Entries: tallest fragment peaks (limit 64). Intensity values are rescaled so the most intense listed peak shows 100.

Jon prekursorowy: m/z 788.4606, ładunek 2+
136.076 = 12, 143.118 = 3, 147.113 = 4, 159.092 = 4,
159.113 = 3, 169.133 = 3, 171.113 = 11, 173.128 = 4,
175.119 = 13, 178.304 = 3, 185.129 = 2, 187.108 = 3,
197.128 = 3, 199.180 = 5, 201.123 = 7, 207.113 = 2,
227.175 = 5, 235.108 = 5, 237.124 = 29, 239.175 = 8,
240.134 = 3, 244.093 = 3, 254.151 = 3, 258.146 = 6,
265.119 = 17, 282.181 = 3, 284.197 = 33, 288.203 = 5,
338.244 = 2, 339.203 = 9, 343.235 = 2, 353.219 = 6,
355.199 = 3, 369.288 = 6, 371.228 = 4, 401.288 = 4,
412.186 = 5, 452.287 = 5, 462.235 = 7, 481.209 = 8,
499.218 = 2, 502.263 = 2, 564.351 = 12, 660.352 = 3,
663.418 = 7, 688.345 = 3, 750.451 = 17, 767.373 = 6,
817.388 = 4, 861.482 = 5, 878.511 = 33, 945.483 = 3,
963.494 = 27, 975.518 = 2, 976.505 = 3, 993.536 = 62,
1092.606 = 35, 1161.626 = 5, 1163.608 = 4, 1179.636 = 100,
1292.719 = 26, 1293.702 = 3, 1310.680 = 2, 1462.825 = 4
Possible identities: {"LGLLSVDQSVYLLR": "99%"}
Elemental formula: C72H122N18O21; Theoretical neutral mass: 1574.9032 Da; Precursor error: +2.2 ppm; Bonds covered: 13 of 13; Neutral mass: 1574.907 Da
Fragment assignments: 175.119 (y1) | 288.203 (y2) | 401.288 (y3) | 564.351 (y4) | 663.418 (y5) | 750.451 (y6) | 878.511 (y7) | 993.536 (y8) | 1092.606 (y9) | 1179.636 (y10) | 1292.719 (y11) | 1462.825 (y13) | 171.113 (b2) | 284.197 (b3) | 861.482 (y7-NH3) | 975.518 (y8-H2O) | 976.505 (y8-NH3) | 1161.626 (y10-H2O) | 143.118 (a2) | 159.113 (internal-SV-CO) | 173.128 (internal-LS-CO) | 187.108 (internal-SV) | 199.180 (internal-LL-CO) | 201.123 (internal-LS) | 227.175 (internal-LL) | 244.093 (internal-DQ) | 371.228 (internal-GLLS) | 136.076 (Imm-Y)

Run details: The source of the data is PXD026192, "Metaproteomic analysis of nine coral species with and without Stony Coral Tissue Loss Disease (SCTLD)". The sample: organism: Meandrina meandrites; material: coral nubbin (tissue with skeleton). The digest was prepared with trypsin. Measurements were performed with Orbitrap Fusion Lumos as the instrument.